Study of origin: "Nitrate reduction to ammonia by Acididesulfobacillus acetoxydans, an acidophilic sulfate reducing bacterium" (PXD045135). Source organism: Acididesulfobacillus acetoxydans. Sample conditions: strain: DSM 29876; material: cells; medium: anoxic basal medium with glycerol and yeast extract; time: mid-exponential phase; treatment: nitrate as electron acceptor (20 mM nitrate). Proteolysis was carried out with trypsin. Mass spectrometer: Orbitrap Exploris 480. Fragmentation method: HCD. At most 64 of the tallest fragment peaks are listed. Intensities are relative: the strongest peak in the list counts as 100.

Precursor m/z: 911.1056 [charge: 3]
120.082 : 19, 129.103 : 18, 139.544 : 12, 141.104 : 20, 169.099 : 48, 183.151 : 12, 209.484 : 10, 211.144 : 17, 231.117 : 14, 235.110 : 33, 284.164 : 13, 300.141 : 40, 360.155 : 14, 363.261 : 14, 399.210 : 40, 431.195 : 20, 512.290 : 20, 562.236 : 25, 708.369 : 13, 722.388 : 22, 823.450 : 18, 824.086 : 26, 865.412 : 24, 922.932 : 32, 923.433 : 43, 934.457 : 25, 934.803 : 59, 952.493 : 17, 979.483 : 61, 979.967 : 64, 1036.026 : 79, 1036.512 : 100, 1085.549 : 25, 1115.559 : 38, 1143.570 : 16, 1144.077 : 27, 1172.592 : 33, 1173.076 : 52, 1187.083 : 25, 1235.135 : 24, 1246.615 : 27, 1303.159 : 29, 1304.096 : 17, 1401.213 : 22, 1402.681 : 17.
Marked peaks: 722.388 y6 | 823.450 y7 +T | 952.493 y8 +E | 1115.559 y9 +Y | 865.412 y15++ | 922.932 y16++ +D | 979.483 y17++ +I | 1036.026 y18++ +I | 1085.549 y19++ +V | 1235.135 y22++ +PAM | 360.155 b3 +DFP | 431.195 b4 +A | 562.236 b5 +M | 235.110 a2 | 300.141 int(PAM) | 399.210 int(PAMV) | 512.290 int(PAMVI) | 120.082 imm(F) | 923.433 y16++ isotope
Putative IDs:
- DFPAMVIIDSEGNNLYETGKAQYR (confidence 90%)
Monoisotopic mass: 2730.2959 Da; Bonds covered: 12 of 23; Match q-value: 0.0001; Residues whose order the peaks leave open: D1-F2, S10-L15, G19-R24